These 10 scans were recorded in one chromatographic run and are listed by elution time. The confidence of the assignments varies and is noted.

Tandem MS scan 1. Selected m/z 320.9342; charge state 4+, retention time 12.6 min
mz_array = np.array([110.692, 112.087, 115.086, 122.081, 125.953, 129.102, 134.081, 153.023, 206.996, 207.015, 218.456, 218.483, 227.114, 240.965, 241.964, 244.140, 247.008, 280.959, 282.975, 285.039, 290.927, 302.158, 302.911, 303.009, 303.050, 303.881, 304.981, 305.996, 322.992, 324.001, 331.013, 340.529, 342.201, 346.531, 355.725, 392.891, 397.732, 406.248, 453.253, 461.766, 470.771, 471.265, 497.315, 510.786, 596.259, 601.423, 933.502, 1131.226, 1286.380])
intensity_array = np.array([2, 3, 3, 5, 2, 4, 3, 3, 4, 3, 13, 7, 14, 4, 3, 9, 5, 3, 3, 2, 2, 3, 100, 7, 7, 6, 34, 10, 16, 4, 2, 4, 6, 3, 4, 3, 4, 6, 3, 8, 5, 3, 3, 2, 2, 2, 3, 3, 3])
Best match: SRPETGRPRPK 95%
Bonds covered: 5 of 10
Residues whose order the peaks leave open: S1-R2, G6-R7, P8-K11
Peak annotations: 227.114 is b2-17, 244.140 is b2, 461.766 is y8-18^2, 406.248 is y7^2, 470.771 is y8^2, 129.102 is y1-18, 355.725 is y6^2, 397.732 is y7-17^2, 497.315 is y4, 112.087 is imm. R-17, 510.786 is y9-17^2

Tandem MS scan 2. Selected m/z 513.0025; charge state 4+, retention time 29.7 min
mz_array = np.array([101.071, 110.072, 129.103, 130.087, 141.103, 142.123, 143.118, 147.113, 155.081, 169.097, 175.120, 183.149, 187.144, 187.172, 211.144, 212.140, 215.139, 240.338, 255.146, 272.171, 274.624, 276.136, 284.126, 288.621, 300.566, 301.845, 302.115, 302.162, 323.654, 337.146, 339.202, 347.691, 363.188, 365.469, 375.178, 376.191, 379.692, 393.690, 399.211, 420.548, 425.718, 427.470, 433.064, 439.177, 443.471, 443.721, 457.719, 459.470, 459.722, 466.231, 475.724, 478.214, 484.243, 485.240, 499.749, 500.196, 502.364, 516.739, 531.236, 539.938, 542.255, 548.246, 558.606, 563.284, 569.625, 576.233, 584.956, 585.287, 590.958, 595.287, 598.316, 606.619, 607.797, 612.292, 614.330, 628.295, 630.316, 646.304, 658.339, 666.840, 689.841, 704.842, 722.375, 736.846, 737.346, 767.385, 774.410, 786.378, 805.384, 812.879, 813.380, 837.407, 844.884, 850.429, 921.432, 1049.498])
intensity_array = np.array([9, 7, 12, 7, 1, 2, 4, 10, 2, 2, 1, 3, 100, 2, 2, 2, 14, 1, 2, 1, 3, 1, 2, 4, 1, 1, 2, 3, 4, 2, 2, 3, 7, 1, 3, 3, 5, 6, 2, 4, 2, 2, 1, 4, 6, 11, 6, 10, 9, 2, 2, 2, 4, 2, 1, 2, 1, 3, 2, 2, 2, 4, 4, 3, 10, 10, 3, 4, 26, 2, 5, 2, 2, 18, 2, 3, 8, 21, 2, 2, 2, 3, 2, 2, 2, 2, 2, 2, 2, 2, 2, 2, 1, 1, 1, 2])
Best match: TLPGM(+15.99)HHPIQM(+15.99)KPADSEK 98%
Bonds covered: 11 of 17
Residues whose order the peaks leave open: T1-L2, P3-M5, P8-I9, P13-A14, S16-E17
Peak annotations: 187.144 is a2, 646.304 is y6, 612.292 is y16^3, 215.139 is b2, 129.103 is y1-18, 576.233 is internal PGM(+15.99)HH, 459.470 is y16^4, 147.113 is y1, 459.722 is y16^4 M+1, 101.071 is imm. Q, 630.316 is y11^2, 363.188 is y3, 110.072 is imm. H, 130.087 is y1-17, 598.316 is y11-64^2, 439.177 is internal PGM(+15.99)H, 420.548 is y11^3, 323.654 is y6^2, 516.739 is y9-17^2, 183.149 is internal LP-28, 628.295 is y6-18, 302.115 is internal PGM(+15.99), 155.081 is internal PG, 284.126 is internal PAD, 339.202 is internal PIQ, 689.841 is y12-18^2, 500.196 is internal PADSE, 774.410 is y7, 478.214 is y4, 1049.498 is y9, 211.144 is internal LP, 531.236 is y5-18, 614.330 is internal PIQM(+15.99)K, 169.097 is internal PA, 466.231 is y12^3, 767.385 is y13^2, 921.432 is y8, 276.136 is internal M(+15.99)K, 141.103 is internal PA-28

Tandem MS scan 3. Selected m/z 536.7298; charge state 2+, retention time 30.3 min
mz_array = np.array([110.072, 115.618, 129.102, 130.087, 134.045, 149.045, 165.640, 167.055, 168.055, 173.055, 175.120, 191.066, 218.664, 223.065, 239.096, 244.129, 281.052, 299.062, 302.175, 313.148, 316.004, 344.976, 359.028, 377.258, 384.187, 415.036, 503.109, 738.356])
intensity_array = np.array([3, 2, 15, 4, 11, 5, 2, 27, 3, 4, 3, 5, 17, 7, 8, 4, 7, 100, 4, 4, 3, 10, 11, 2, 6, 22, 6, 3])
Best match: unknown

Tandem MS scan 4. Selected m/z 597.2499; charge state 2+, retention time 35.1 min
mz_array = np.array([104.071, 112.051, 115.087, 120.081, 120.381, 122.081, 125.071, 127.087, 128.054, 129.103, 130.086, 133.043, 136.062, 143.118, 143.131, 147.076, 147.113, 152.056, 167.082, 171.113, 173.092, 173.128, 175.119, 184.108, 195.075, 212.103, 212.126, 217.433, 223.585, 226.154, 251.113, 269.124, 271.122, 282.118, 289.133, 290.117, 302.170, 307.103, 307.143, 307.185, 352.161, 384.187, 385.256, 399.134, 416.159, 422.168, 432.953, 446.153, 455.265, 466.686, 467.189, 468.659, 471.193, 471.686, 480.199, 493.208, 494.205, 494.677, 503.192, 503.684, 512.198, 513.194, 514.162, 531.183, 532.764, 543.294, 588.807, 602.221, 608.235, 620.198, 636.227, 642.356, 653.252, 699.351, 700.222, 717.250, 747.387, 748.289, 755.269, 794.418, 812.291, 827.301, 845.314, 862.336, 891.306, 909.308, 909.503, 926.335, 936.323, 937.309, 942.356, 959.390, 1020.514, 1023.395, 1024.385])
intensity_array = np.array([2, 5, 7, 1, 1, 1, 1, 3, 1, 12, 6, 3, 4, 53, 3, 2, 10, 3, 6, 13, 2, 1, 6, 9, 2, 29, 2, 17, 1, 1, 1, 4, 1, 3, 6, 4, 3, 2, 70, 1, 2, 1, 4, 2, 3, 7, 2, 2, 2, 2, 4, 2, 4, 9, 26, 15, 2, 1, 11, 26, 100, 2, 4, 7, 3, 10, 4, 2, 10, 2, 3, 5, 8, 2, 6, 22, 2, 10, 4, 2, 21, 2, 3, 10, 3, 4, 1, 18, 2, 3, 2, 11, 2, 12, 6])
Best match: GLPNGM(+15.99)DADC(+57.02)K 99%
Bonds covered: 9 of 10
Residues whose order the peaks leave open: G1-L2
Peak annotations: 512.198 is y9^2, 307.143 is y2, 143.118 is a2, 212.103 is internal PN, 503.684 is y9-17^2, 480.199 is y9-64^2, 812.291 is y7, 926.335 is y8, 493.208 is y4, 171.113 is b2, 1023.395 is y9, 129.103 is y1-18, 503.192 is y9-18^2, 959.390 is y9-64, 862.336 is y8-64, 147.113 is y1, 748.289 is y7-64, 608.235 is y5, 184.108 is internal PN-28, 531.183 is internal PNGM(+15.99)D, 422.168 is y3, 289.133 is y2-18, 130.086 is y1-17, 290.117 is y2-17, 755.269 is y6, 269.124 is internal PNG, 909.308 is y8-17, 133.043 is imm. C(cam), 416.159 is internal PNGM(+15.99), 602.221 is internal PNGM(+15.99)DA

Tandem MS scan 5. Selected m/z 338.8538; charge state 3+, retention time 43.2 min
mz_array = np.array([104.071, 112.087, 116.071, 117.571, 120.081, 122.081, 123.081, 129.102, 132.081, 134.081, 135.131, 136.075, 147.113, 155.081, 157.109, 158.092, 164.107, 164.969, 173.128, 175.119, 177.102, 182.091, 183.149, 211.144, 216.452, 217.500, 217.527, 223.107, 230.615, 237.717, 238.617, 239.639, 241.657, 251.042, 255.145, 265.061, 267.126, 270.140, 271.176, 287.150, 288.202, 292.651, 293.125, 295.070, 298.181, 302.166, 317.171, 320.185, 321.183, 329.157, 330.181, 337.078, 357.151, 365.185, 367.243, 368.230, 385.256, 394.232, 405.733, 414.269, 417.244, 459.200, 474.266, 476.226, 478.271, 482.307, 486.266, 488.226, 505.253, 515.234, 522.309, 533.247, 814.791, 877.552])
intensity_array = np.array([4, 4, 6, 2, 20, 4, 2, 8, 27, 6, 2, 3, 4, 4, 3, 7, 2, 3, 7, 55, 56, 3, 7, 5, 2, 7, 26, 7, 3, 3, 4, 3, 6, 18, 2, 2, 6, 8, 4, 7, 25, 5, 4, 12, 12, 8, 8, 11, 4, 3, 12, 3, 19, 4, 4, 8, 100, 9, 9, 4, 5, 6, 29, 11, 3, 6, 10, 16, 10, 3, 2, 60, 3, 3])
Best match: none found

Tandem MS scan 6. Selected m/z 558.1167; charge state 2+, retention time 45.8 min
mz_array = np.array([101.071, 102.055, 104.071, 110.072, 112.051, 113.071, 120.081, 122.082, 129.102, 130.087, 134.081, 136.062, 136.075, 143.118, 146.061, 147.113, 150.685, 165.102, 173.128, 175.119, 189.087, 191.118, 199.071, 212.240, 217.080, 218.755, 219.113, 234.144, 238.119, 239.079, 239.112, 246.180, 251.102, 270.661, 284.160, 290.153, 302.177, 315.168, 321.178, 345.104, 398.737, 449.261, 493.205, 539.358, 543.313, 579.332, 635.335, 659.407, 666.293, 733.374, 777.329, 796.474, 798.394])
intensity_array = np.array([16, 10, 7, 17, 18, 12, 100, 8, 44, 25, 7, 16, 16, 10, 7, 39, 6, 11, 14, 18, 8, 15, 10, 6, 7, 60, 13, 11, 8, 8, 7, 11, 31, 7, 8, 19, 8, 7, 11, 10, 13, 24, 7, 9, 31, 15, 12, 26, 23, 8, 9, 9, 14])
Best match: unidentified

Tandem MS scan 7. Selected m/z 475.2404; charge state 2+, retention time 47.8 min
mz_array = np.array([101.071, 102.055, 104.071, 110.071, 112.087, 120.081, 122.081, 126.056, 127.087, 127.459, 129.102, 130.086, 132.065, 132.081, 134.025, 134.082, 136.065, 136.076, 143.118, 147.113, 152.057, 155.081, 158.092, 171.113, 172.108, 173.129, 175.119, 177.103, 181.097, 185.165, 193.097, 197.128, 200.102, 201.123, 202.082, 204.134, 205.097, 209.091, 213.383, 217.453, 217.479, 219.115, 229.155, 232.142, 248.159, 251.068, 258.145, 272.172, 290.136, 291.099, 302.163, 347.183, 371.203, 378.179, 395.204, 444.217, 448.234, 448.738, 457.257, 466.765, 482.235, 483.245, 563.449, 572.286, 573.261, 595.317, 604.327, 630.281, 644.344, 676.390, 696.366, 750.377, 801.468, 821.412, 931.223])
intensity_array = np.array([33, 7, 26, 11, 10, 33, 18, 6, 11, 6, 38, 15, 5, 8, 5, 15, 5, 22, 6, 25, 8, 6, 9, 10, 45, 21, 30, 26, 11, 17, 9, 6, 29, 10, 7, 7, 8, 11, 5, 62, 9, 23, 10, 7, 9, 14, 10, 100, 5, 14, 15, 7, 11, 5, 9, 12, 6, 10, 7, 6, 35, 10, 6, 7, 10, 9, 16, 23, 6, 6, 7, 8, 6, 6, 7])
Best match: unknown

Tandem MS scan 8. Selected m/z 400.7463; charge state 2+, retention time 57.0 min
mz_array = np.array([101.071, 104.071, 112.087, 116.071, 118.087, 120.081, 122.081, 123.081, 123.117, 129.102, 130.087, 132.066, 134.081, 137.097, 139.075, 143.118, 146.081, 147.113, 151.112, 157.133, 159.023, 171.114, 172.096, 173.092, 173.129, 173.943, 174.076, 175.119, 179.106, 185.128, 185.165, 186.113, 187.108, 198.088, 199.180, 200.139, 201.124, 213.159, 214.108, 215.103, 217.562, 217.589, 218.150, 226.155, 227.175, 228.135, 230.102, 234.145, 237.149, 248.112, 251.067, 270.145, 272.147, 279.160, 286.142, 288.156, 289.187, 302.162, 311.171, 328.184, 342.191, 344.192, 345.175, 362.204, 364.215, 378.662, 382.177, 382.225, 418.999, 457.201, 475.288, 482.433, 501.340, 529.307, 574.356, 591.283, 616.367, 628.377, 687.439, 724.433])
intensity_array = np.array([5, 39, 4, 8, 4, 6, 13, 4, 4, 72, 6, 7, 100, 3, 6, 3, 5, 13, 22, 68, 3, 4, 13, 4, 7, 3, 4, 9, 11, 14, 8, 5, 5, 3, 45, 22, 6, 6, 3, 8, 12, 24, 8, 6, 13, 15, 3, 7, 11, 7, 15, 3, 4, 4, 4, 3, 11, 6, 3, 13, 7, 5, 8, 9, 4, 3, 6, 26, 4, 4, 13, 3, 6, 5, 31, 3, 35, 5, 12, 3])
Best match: ALDLVAAK 75%
Peak annotations: 129.102 is y1-18, 157.133 is a2, 616.367 is y6, 200.139 is y2-18, 185.128 is b2, 147.113 is y1, 289.187 is y3, 218.150 is y2, 201.124 is y2-17, 501.340 is y5, 130.087 is y1-17

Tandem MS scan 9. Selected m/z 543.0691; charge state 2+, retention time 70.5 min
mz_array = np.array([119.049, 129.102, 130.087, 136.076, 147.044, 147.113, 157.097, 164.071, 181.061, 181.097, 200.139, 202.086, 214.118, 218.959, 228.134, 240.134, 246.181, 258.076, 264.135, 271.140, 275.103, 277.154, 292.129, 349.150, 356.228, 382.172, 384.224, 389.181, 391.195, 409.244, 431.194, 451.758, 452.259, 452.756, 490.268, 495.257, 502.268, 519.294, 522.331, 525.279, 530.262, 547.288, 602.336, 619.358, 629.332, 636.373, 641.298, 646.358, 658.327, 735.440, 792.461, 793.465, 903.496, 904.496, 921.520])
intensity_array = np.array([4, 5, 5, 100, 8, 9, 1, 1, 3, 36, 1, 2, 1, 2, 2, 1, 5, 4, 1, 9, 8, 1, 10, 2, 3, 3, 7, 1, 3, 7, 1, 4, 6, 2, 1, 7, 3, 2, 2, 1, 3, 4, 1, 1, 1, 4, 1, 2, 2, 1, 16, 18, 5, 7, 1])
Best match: unassigned

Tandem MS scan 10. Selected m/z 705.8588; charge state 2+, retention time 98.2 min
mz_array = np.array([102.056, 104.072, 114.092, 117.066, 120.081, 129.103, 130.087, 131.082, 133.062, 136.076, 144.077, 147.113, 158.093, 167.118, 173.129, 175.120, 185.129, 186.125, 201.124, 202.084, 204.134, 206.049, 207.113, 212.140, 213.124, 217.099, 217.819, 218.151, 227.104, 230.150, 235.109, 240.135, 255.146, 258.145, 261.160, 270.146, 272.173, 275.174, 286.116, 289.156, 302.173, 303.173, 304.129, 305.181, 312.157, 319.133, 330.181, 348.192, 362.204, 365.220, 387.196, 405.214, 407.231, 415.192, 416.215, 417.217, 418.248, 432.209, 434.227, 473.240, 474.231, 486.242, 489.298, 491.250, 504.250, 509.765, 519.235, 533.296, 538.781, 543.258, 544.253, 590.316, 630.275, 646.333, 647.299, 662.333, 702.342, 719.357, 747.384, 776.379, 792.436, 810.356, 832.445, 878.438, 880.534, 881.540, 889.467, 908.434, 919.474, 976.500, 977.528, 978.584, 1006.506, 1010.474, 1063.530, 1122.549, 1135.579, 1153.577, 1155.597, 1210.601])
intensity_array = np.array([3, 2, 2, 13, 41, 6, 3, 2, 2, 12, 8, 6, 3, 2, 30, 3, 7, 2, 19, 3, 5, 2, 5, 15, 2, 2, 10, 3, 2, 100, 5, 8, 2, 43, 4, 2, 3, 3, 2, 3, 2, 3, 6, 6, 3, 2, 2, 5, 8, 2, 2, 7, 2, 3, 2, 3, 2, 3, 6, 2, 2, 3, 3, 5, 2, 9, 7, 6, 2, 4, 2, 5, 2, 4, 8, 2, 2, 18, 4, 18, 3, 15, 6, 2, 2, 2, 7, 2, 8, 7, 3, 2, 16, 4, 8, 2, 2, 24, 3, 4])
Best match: TVFSDSQLSGLEK 80%
Peak annotations: 258.145 is y2-18, 120.081 is imm. F, 173.129 is a2, 201.124 is b2, 1063.530 is y10, 976.500 is y9, 129.103 is y1-18, 147.113 is y1, 533.296 is y5, 348.192 is b3, 1210.601 is y11, 646.333 is y12-18^2, 102.056 is imm. E, 417.217 is b4-18, 130.087 is y1-17, 1135.579 is b11, 878.438 is b8, 330.181 is b3-18, 416.215 is internal SQLS

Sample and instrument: Species of origin: Homo sapiens. Sample conditions: material: induced regulatory CD4+ T cells; treatment: UV crosslinking; extract: oligo-dT RNA interactome capture eluate, RNase treated. The sample was digested using trypsin. Precursors were fragmented using HCD; instrument: Q Exactive HF.